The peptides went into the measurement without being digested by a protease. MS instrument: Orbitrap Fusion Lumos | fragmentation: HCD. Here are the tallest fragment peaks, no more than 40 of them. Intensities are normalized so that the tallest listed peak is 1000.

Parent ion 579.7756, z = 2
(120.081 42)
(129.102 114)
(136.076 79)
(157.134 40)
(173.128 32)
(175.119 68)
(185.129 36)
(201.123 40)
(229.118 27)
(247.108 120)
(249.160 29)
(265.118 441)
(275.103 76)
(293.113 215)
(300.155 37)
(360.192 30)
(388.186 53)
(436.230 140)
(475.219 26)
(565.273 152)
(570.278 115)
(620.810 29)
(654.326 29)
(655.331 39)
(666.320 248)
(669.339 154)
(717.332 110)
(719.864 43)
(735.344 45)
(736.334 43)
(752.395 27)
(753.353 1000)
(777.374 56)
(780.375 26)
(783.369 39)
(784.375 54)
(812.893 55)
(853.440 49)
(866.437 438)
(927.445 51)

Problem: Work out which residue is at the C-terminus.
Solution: The residue is arginine (R).

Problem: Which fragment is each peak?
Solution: 753.353 (y6), 265.118 (a2), 866.437 (y7), 666.320 (y5), 293.113 (b2), 565.273 (y4), 436.230 (y3), 136.076 (immonium Y), 275.103 (b2-18), 175.119 (y1), 388.186 (b3-18), 735.344 (y6-18), 120.081 (immonium F), 201.123 (int. IS), 173.128 (int. IS-28), 475.219 (b4-18)

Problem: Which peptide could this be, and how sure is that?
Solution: EYISTEFNR
ID confidence: 99%

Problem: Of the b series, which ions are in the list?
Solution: b2.